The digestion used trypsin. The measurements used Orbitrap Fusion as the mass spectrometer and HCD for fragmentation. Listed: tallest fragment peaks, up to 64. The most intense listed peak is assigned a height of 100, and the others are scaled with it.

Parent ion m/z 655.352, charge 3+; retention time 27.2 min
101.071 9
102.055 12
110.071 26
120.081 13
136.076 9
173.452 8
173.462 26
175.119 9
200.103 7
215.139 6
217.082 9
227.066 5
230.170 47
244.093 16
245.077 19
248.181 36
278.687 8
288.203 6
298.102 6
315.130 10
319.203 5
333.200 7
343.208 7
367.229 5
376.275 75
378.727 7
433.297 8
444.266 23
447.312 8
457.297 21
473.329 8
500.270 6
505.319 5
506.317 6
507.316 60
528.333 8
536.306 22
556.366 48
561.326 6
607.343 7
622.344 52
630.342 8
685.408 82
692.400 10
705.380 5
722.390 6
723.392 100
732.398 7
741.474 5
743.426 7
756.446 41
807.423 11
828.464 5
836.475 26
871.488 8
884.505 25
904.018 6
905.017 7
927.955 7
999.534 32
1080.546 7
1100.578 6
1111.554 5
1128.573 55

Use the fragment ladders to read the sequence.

In neutral form, the 3+ precursor at m/z 655.352 has a mass of 1963.034 Da.

Beginning at water plus a proton (19.018), read the y ions from the C-terminus:
y1 376.275: +357.257 = K(+229.16)
y2 507.316: +131.041 = M
y3 622.344: +115.028 = D
y4 723.392: +101.048 = T
y5 836.475: +113.083 = L/I
y7 1080.546: +244.071 = a gap that may be D + E, or M(+15.99) + P (this step gives no order)
End of the y ladder to MH+: 883.50 = an unread stretch

b fragments, read from the N-terminus, starting with one proton (1.007):
b2 457.297: +456.290 = a gap that may be A + R, or L/I + N, or Q + V, after taking off the terminal +229.16 (this step gives no order)
b3 556.366: +99.069 = V
b4 685.408: +129.042 = E
b5 756.446: +71.038 = A
b6 884.505: +128.059 = Q
b7 999.534: +115.029 = D
b8 1128.573: +129.039 = E

The steps fix <gap 456.290>VEAQDELTDMK[+229.1629], where a mass stands for residues that they leave open. Leu and Ile weigh the same, so both are written L.

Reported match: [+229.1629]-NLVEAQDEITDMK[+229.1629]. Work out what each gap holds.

456.290: [+229.1629]-NL, 456.290 by calculation
The peptide's calculated mass is 1963.034 Da.

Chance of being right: 99%
Annotated peaks:
* 376.275 = y1
* 507.316 = y2
* 622.344 = y3
* 723.392 = y4
* 836.475 = y5
* 1080.546 = y7
* 457.297 = b2
* 556.366 = b3
* 685.408 = b4
* 756.446 = b5
* 884.505 = b6
* 999.534 = b7
* 1128.573 = b8
* 705.380 = y4-H2O
* 1111.554 = b8-NH3
* 1100.578 = a8
* 200.103 = internal AQ
* 215.139 = internal IT
* 217.082 = internal TD
* 227.066 = internal DE-H2O
* 244.093 = internal QD
* 245.077 = internal DE
* 315.130 = internal AQD
* 101.071 = Imm-Q
* 102.055 = Imm-E
* 230.170 = intact tag